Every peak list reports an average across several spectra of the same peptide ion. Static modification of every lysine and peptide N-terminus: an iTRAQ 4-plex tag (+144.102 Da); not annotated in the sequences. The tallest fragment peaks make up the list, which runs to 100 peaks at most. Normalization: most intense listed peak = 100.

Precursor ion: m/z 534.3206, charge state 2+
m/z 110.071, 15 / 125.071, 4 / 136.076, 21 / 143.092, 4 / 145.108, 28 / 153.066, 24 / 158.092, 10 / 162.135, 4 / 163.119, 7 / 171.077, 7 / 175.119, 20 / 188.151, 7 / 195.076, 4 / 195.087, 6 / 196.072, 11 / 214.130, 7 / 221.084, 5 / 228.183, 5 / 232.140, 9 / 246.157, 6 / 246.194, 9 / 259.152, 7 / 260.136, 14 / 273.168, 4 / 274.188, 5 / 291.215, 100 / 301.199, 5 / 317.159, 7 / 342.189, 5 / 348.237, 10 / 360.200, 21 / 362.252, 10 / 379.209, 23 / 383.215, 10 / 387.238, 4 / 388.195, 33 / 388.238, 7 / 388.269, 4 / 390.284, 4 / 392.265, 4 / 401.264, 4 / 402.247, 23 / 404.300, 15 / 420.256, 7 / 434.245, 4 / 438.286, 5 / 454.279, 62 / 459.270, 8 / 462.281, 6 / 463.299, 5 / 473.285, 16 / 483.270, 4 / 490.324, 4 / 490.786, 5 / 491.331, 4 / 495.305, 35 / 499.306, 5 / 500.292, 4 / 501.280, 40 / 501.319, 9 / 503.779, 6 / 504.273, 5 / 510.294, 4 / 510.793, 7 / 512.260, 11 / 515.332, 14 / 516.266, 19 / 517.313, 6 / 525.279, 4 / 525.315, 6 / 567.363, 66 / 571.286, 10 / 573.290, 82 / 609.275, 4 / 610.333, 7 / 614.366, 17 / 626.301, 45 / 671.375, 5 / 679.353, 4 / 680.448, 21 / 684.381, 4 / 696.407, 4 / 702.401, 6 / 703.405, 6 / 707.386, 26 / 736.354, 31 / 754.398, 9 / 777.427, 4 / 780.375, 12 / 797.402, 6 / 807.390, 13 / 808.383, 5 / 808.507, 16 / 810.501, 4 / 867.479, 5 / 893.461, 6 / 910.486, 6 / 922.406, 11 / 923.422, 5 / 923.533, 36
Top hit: DGAILYK (99%)
Theoretical neutral mass: 1066.6266 Da
Bond coverage: 6 of 6
Order not shown by the fragments: none
Peak labels: imm(Y) = 136.076, cleaved tag = 145.108, a1 = 232.140, b1 = 260.136, y1-NH3 = 274.188, y1 = 291.215, b2 = 317.159, a3 = 360.200, b3 = 388.195, y2 = 454.279, a4 = 473.285, b4-H2O = 483.270, b4 = 501.280, p-H2O 2+ = 525.315, y3 = 567.363, b5 = 614.366, y4 = 680.448, b6 = 777.427, y6 = 808.507

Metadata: Origin (species): Plasmodium falciparum. The technique used to fragment the peptides was HCD.